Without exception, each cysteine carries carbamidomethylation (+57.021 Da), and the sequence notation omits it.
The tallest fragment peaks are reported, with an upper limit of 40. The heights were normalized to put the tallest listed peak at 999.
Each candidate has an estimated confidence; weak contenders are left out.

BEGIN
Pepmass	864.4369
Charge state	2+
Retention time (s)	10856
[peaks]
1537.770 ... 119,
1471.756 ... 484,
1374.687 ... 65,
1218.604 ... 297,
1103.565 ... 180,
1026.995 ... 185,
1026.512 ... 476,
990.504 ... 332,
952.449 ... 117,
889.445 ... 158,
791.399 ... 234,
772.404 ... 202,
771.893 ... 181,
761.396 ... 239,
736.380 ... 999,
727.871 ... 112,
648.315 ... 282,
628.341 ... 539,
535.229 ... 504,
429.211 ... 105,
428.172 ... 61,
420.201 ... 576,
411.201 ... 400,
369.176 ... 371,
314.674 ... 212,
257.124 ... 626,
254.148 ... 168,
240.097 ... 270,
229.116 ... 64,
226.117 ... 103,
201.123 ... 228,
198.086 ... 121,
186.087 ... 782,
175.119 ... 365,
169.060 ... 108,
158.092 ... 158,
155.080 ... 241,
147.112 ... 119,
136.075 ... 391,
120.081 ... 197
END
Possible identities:
* NAAPGVDLTQLLN[Deamidated]NMR	0.98
Modifications: deamidation on N13
Elemental formula: C72H122N22O25S
Calculated monoisotopic mass: 1726.8672 Da
Precursor error: -4.6 ppm
From protein: Keratin, type I cytoskeletal 10 (KRT10, P13645)
Protein positions: 307-322
Observed mass: 1726.859 Da
Order not fixed by the main ion series: N1-A2, D7-L8, N14-M15
Peak labels: int. PG (155.080), a2 (158.092), b2-NH3 (169.060), y1 (175.119), b2 (186.087), int. DL-CO (201.123), int. APG (226.117), int. DL (229.116), b3-NH3 (240.097), int. PGV (254.148), b3 (257.124), int. PGVD (369.176), b5 (411.201), y3 (420.201), y4 (535.229), y5 (648.315), y13-NH3^2 (727.871), y13^2 (736.380), y6 (761.396), y14^2 (771.893), y7 (889.445), y8 (990.504), y10 (1218.604), y12 (1374.687), y13 (1471.756)

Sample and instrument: The sample was obtained from Homo sapiens. The sample: material: colorectal tissue, microdissected cells (FFPE); clinical group: cancer. Peptides were fragmented with HCD.